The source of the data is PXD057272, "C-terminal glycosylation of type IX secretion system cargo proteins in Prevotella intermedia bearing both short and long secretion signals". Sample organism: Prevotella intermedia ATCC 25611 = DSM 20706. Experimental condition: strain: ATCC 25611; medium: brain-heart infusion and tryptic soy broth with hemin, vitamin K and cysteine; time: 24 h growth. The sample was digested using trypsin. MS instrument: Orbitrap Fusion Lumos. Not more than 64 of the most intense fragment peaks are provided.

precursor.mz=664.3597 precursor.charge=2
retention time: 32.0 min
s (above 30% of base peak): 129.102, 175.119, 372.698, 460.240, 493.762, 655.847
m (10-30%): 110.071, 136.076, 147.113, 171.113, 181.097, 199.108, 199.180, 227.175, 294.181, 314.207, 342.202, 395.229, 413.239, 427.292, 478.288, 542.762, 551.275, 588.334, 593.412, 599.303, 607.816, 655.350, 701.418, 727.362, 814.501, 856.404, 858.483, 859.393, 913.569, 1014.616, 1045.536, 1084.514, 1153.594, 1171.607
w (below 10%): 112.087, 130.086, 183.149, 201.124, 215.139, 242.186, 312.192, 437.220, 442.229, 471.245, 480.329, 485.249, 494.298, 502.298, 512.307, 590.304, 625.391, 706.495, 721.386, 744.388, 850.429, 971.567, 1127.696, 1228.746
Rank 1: ILDLEHEFRR (firm, 99%)
Molecular formula: C59H94N18O17; Explained intensity: 50%; Residues whose order the peaks leave open: F8-R9
Marked peaks: y7^2 at 493.762; p-NH3^2 at 655.847; y1 at 175.119; y5^2 at 372.698; b3 at 342.202; a2 at 199.180; y8^2 at 551.275; y9^2 at 607.816; y5-NH3 at 727.362; y8-NH3 at 1084.514; y8-NH3^2 at 542.762; b2 at 227.175; b9 at 1153.594; p-H2O^2 at 655.350; H immonium at 110.071; y9-NH3^2 at 599.303; a3 at 314.207; y6-NH3 at 856.404; y3 at 478.288; y5 at 744.388; R-NH3 immonium at 112.087; y7-NH3^2 at 485.249; y4-NH3 at 590.304; y6^2 at 437.220; internal LDLE at 471.245; b7 at 850.429; b6 at 721.386